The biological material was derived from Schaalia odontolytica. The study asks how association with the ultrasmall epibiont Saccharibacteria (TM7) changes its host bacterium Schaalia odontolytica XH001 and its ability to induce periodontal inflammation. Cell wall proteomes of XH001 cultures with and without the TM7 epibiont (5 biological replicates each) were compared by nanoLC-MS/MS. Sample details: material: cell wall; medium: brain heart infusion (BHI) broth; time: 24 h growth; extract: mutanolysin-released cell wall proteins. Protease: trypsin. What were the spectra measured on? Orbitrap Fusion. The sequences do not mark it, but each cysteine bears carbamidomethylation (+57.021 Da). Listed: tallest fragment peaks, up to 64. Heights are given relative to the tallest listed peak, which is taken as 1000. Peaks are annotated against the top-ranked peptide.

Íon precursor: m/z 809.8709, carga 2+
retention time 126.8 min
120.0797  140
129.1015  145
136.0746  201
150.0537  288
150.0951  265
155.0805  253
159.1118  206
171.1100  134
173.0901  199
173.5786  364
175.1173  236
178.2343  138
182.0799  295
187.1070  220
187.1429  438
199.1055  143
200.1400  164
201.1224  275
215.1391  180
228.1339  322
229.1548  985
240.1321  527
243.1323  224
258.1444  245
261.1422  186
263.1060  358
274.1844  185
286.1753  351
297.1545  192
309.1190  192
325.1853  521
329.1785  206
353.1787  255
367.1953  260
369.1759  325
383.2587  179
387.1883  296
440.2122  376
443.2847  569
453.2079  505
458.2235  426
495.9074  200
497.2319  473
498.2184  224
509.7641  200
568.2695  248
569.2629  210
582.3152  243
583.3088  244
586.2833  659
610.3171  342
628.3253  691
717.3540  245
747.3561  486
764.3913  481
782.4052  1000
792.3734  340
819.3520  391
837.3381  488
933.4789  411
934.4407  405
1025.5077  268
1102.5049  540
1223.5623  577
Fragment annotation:
782.4052,y8
229.1548,y2
586.2833,y6
325.1853,int PVQ
837.3381,b7
764.3913,y8-H2O
497.2319,int PVQGD
458.2235,y5
440.2122,y5-H2O
286.1753,y3
228.1339,b2
568.2695,y6-H2O
569.2629,y6-NH3
136.0746,imm. Y
200.1400,a2
Likeliest peptide: QVMEGYEPVQGDGPL (confidence 0.70) / VQMEGYEPVQGDGPL (confidence 0.05)
Measured neutral mass: 1617.727 Da